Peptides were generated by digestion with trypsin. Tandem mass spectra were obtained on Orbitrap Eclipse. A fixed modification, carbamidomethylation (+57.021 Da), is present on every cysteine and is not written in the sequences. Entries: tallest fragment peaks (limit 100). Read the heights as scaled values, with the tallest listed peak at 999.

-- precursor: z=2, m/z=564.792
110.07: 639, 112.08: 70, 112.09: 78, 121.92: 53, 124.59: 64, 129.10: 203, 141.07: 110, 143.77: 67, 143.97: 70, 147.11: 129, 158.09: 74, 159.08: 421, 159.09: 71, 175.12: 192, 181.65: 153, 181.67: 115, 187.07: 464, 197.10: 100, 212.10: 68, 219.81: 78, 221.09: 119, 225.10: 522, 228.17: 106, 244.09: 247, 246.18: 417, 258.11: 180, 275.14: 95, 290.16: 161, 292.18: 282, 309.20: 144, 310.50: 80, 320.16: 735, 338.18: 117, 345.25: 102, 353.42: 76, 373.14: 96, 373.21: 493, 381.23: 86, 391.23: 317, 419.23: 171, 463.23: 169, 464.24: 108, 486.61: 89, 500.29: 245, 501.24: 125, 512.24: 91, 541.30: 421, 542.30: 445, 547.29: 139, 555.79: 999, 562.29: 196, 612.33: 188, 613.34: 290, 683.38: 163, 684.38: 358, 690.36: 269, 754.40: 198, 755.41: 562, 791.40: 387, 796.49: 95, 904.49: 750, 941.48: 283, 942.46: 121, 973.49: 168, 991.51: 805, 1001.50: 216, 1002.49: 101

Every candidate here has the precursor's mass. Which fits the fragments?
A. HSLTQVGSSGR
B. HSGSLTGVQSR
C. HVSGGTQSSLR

Answer A: HSLTQVGSSGR.

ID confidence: near certain, 99%
Peaks accounted for:
mz,ion
555.79,precursor-H2O++
991.51,y10
904.49,y9
110.07,immonium H
225.10,b2
791.40,y8
690.36,y7
562.29,y6
175.12,y1
463.23,y5
973.49,y10-H2O
338.18,b3
197.10,a2
275.14,b5-H2O++
112.09,immonium R-NH3
158.09,y1-NH3
Likely interfering peptide: DAGEAAAPAPEK (2+, m/z 563.77): y1 147.11, b2 187.07, b3 244.09, b4 373.14, y3 373.21, y5 541.30, y6 612.33